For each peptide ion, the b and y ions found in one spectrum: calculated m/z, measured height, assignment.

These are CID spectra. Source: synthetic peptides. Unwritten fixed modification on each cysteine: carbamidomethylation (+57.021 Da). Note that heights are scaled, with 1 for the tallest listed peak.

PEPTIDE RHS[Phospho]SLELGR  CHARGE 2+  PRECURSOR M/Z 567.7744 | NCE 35
175.119	0.01 [y1+]
294.167	0.07 [b2+]
345.224	0.05 [y3+]
421.194	0.01 [y7++]
452.208	0.01 [b7++]
474.267	1.00 [y4+]
480.719	0.01 [b8++]
489.724	0.02 [y8++]
548.198	0.05 [b4+]
587.351	0.01 [y5+]
661.282	0.01 [b5+]
674.383	0.05 [y6+]
790.324	0.02 [b6+]
841.382	0.06 [y7+]
903.408	0.01 [b7+]

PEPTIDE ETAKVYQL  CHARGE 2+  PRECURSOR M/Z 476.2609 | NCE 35
215.618	0.07 [b4++]
231.098	0.07 [b2+]
260.160	1.00 [y2+]
410.714	0.75 [b7++]
411.740	0.29 [y7++]
423.224	0.71 [y3+]
430.230	0.07 [b4+]
522.292	0.75 [y4+]
529.298	0.07 [b5+]
650.387	0.14 [y5+]
692.361	0.21 [b6+]
721.424	0.21 [y6+]
820.420	0.57 [b7+]

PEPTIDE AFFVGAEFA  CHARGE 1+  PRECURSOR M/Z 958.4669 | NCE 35
366.166	0.01 [y3+]
465.250	0.03 [b4+]
494.225	0.04 [y5+]
522.271	0.03 [b5+]
593.293	0.22 [y6+]
722.351	0.50 [b7+]
740.361	0.13 [y7+]
869.419	1.00 [b8+]
887.430	0.01 [y8+]

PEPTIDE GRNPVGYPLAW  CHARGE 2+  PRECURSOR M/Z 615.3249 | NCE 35
205.097	0.12 [y1+]
276.134	0.15 [y2+]
328.173	0.02 [b3+]
389.218	0.02 [y3+]
477.761	0.03 [b9++]
486.271	0.96 [y4+]
513.280	0.71 [b10++]
524.294	0.20 [b5+]
581.315	0.07 [b6+]
649.334	0.07 [y5+]
706.356	0.10 [y6+]
744.379	1.00 [b7+]
902.477	0.03 [y8+]
954.516	0.22 [b9+]
1016.520	0.01 [y9+]
1025.553	0.41 [b10+]

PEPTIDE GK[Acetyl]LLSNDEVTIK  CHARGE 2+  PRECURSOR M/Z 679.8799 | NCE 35
228.134	0.24 [b2+]
260.197	0.07 [y2+]
341.218	0.55 [b3+]
352.695	0.02 [y6++]
361.245	0.25 [y3+]
409.716	0.07 [y7++]
450.227	0.02 [b8++]
453.232	0.03 [y8++]
454.302	0.21 [b4+]
460.313	0.08 [y4+]
509.774	0.03 [y9++]
541.334	0.28 [b5+]
550.285	0.06 [b10++]
566.316	0.18 [y10++]
589.356	0.09 [y5+]
606.827	0.41 [b11++]
651.369	0.75 [y11++]
655.377	0.10 [b6+]
704.383	0.18 [y6+]
770.404	0.06 [b7+]
818.425	0.49 [y7+]
899.447	0.04 [b8+]
905.457	0.89 [y8+]
998.515	0.22 [b9+]
1018.542	1.00 [y9+]
1099.563	0.07 [b10+]
1131.626	0.50 [y10+]
1212.647	0.35 [b11+]

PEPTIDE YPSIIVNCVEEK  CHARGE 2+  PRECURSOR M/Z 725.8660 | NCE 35
261.123	0.08 [b2+]
276.155	0.06 [y2+]
348.155	0.08 [b3+]
405.198	0.04 [y3+]
461.239	0.09 [b4+]
495.750	0.05 [y8++]
504.266	0.06 [y4+]
552.292	0.02 [y9++]
574.324	0.15 [b5+]
595.808	0.04 [y10++]
644.334	0.36 [y11++]
664.297	0.12 [y5+]
673.392	0.14 [b6+]
778.340	0.52 [y6+]
787.435	0.02 [b7+]
877.408	0.83 [y7+]
947.466	0.03 [b8+]
990.492	1.00 [y8+]
1046.534	0.05 [b9+]
1103.577	0.20 [y9+]
1175.577	0.12 [b10+]
1190.609	0.35 [y10+]
1287.661	0.03 [y11+]
1304.619	0.06 [b11+]

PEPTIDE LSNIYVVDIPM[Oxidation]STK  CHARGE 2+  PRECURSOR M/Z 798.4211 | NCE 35
315.166	0.09 [b3+]
335.193	0.02 [y3+]
428.250	0.14 [b4+]
482.228	0.01 [y4+]
579.281	1.00 [y5+]
591.314	0.19 [b5+]
641.342	0.02 [y11++]
690.382	0.42 [b6+]
692.365	0.33 [y6+]
698.363	0.10 [y12++]
741.879	0.02 [y13++]
789.451	0.46 [b7+]
807.392	0.54 [y7+]
904.477	0.22 [b8+]
906.460	0.98 [y8+]
1005.529	0.69 [y9+]
1017.562	0.54 [b9+]
1168.592	0.96 [y10+]
1261.650	0.04 [b11+]
1281.676	0.06 [y11+]
1348.682	0.02 [b12+]
1395.719	0.01 [y12+]
1449.729	0.05 [b13+]

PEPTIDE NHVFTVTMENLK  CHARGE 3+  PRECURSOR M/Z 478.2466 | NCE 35
147.113	0.02 [y1+]
252.109	0.04 [b2+]
260.197	0.02 [y2+]
317.665	0.15 [y5++]
349.685	0.34 [b6++]
351.178	0.02 [b3+]
368.189	1.00 [y6++]
374.240	0.05 [y3+]
400.208	0.47 [b7++]
417.723	0.08 [y7++]
465.729	0.10 [b8++]
468.247	0.42 [y8++]
498.246	0.02 [b4+]
503.282	0.30 [y4+]
530.250	0.07 [b9++]
541.781	0.02 [y9++]
587.271	0.06 [b10++]
591.315	0.02 [y10++]
599.294	0.28 [b5+]
634.323	0.40 [y5+]
643.814	0.06 [b11++]
659.845	0.01 [y11++]
698.362	0.40 [b6+]
735.371	0.80 [y6+]
799.410	0.07 [b7+]
834.439	0.02 [y7+]

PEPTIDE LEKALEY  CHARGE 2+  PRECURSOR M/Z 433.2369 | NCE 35
182.081	0.71 [y1+]
243.134	0.37 [b2+]
311.124	0.08 [y2+]
312.174	0.01 [y5++]
342.700	0.13 [b6++]
371.229	0.03 [b3+]
424.208	0.42 [y3+]
442.266	0.08 [b4+]
495.245	0.03 [y4+]
555.350	0.20 [b5+]
623.340	0.87 [y5+]
684.393	1.00 [b6+]
752.383	0.19 [y6+]

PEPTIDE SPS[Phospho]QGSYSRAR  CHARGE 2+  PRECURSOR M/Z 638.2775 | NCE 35
398.707	0.03 [y7++]
462.736	0.21 [y8++]
480.149	0.02 [b4+]
489.289	0.19 [y4+]
537.170	0.06 [b5+]
546.235	1.00 [y9++]
594.761	0.01 [y10++]
796.406	0.02 [y7+]
924.465	0.02 [y8+]

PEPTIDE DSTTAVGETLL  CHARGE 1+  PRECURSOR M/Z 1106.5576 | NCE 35
575.267	0.16 [b6+]
631.366	0.16 [y6+]
632.289	0.02 [b7+]
702.403	0.07 [y7+]
761.331	0.22 [b8+]
803.451	0.02 [y8+]
862.379	0.38 [b9+]
975.463	1.00 [b10+]